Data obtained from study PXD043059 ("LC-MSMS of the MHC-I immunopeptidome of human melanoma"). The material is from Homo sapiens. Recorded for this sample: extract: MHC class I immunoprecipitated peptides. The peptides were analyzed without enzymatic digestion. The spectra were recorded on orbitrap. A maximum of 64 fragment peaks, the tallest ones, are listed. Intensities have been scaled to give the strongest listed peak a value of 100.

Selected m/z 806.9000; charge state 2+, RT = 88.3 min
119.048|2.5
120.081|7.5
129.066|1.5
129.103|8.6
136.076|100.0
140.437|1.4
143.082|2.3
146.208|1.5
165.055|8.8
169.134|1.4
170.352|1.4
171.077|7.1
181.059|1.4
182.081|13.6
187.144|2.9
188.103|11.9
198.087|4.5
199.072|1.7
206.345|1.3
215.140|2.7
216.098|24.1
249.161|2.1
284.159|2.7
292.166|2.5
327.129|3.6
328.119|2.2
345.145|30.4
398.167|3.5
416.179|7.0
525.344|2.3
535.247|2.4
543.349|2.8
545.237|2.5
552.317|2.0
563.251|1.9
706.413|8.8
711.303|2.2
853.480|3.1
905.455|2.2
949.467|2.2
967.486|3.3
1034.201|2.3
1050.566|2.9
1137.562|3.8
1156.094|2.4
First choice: NTEAFYKISTLYY (0.99)
PTMs: none; Precursor mass error: +2.1 ppm; Intensity explained: 77%; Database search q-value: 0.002; Order not shown by the fragments: N1-T2, Y6-I8, S9-Y12
Peak assignments: 136.08 (Y immonium), 345.15 (b3), 216.10 (b2), 182.08 (y1), 188.10 (a2), 120.08 (F immonium), 416.18 (b4), 198.09 (b2-18), 1137.56 (b10-18), 327.13 (b3-18), 398.17 (b4-18), 967.49 (b8), 1050.57 (y8), 187.14 (internal TL-28), 215.14 (internal TL), 292.17 (internal YK), 545.24 (b5-18), 949.47 (b8-18), 328.12 (b3-17), 552.32 (internal FYKI), 563.25 (b5), 199.07 (b2-17)